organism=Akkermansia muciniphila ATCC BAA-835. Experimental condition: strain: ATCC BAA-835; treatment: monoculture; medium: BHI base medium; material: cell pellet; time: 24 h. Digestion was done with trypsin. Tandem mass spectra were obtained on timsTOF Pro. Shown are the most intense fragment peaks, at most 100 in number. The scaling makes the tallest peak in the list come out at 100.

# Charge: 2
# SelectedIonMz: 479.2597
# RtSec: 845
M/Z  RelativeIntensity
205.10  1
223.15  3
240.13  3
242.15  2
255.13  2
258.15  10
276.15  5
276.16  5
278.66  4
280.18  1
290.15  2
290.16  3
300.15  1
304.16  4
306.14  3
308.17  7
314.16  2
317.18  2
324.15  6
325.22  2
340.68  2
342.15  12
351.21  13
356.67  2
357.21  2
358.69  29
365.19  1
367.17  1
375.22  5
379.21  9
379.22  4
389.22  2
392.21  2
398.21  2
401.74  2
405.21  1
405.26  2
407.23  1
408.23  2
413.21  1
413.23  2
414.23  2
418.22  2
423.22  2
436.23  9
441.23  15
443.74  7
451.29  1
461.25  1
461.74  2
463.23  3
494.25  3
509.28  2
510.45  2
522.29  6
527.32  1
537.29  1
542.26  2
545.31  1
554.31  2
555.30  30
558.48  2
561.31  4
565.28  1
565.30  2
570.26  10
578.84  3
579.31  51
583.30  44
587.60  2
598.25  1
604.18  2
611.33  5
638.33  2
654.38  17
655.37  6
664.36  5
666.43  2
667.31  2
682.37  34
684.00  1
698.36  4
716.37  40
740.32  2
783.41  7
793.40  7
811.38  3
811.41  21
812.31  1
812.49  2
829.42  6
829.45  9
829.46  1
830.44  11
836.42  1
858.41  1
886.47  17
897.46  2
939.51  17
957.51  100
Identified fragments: y2 +EK 276.15, y3 +V 375.22, y4 +F 522.29, y5 +G 579.31, y5²⁺ 290.16, y6 +H 716.37, y6²⁺ 358.69, y7 +L 829.45, y8 +G 886.47, y8²⁺ 443.74, b3 +AGL 242.15, b4 +H 379.21, b5 +G 436.23, b6 +F 583.30, b7 +V 682.37, b8 +E 811.41, y2-H2O 258.15, y3-H2O 357.21, y5-H2O 561.31, y6-H2O 698.36, b5-H2O 418.22, b6-H2O 565.30, b7-H2O 664.36, b8-H2O 793.40, a4 351.21, a5 408.23, a6 555.30, a8 783.41, prec 957.51, int GF 205.10, int GLH 308.17, int HGF 342.15, int GLHG 365.19
Top candidate: AGLHGFVEK (very high, 99%)
Formula: C44H68N12O12; Theoretical neutral mass: 956.5080 Da; Bonds covered: 8 of 8; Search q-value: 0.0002; Species: Akkermansia muciniphila; Order taken from the database: none